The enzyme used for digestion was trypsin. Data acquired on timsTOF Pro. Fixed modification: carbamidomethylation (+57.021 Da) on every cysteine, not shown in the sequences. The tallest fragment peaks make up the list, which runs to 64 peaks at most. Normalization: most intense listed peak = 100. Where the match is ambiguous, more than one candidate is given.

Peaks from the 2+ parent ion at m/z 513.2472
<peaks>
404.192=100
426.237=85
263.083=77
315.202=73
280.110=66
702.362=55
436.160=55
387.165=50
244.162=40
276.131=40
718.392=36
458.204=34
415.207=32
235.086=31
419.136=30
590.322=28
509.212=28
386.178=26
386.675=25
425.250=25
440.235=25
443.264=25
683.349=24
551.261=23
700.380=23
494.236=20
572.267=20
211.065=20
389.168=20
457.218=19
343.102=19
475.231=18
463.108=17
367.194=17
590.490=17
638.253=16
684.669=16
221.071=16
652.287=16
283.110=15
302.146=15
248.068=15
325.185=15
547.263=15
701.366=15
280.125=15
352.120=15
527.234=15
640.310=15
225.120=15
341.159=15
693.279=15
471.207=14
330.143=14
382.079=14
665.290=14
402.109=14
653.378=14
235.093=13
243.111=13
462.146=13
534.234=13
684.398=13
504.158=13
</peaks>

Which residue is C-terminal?
Lysine, written K.

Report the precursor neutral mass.
It comes to 1024.480 Da, via (m/z − 1.00728) × 2.

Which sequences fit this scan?
CFQFQAPK - firm, 99%

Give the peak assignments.
ion	m/z
y2	244.162
a2	280.110
y3	315.202
int. QFQ	404.192
b3-NH3	419.136
y4-H2O	425.250
y4-NH3	426.237
b3	436.160
y4	443.264
int. FQFQ	551.261
y5	590.322
b5-H2O	693.279
y6-NH3	701.366
y6	718.392

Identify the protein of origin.
Alpha-2-macroglobulin-like (A0A8C7TLC0, Oncorhynchus mykiss), residues 85 to 92 (shared; other genes: 1).